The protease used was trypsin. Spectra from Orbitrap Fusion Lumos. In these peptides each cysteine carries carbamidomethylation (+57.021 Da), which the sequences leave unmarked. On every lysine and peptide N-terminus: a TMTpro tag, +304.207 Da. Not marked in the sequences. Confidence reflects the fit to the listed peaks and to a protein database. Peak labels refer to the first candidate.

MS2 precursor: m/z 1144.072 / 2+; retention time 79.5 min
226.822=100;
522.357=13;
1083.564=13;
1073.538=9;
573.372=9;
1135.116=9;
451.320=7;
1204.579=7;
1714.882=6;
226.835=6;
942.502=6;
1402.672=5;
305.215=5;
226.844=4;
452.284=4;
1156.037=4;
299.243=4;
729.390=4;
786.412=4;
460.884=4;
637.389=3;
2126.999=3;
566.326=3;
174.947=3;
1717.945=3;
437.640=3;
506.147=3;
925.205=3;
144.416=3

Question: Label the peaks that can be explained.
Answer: y1 +K 451.320, y2 +A 522.357, y3 +D 637.389, y7 1083.564, y10 +GMM 1402.672, b1 +F 452.284, b2 +N 566.326, b3 +Y 729.390, b4 +G 786.412, b6 +VG 942.502, b7 +M 1073.538, b8 +M 1204.579, intact tag 305.215

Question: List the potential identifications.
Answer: FNYGVGMMPYDADAK
Conf.: 99%

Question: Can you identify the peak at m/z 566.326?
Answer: You are looking at b2 at m/z 566.326, which corresponds to the first 2 residues (FN), charge 1+.

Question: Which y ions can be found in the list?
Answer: y1, y2, y3, y7 and y10.

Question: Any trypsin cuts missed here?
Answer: Missed sites: 0.

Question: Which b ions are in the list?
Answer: b1, b2, b3, b4, b6, b7 and b8.